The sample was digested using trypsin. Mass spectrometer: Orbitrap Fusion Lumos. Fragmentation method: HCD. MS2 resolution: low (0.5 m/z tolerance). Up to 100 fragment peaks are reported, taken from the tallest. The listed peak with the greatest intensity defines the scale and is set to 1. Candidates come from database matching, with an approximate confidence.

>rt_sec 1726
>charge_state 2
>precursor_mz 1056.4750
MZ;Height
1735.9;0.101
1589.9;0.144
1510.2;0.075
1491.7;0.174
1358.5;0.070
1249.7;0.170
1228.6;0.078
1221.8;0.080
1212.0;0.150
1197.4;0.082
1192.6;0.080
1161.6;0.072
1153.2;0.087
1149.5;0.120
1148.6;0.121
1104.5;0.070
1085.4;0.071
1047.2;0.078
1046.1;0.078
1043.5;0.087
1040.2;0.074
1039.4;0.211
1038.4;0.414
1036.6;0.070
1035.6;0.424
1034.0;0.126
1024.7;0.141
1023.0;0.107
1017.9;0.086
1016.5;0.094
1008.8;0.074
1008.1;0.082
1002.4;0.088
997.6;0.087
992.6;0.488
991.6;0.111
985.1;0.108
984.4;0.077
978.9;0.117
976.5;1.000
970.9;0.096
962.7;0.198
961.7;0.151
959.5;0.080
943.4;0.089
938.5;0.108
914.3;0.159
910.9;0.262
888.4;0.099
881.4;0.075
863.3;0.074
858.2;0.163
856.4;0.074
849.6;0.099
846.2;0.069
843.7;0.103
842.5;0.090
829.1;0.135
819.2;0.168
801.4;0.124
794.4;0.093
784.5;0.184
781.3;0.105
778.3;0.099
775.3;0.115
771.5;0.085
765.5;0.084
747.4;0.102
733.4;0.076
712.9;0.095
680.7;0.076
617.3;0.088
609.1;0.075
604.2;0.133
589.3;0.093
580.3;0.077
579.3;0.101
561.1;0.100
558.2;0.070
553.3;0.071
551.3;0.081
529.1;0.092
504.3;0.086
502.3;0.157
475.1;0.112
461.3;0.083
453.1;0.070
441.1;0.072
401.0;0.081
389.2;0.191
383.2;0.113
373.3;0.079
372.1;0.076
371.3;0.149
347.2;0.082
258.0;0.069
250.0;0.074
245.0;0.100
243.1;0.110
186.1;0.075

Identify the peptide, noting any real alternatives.
VNYDENGATLTDSDDLQNK 99%

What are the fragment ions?
186.1 is a2 | 243.1 is y2-H2O | 371.3 is y3-H2O | 389.2 is y3 | 475.1 is b4-NH3 | 502.3 is y4 | 604.2 is b5-NH3 | 617.3 is y5 | 775.3 is b7-NH3 | 801.4 is y7-H2O | 819.2 is y7 | 846.2 is b8-NH3 | 863.3 is b8 | 1035.6 is y9 | 1036.6 is y9 isotope | 1148.6 is y10 | 1161.6 is b11-NH3 | 1249.7 is y11 | 1491.7 is y14 | 1735.9 is y16

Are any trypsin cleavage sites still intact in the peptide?
Zero missed sites.

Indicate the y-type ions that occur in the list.
y3, y4, y5, y7, y9, y10, y11, y14 and y16.

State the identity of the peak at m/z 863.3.
That's b8 at m/z 863.3, in other words the first 8 residues (VNYDENGA), charge 1+.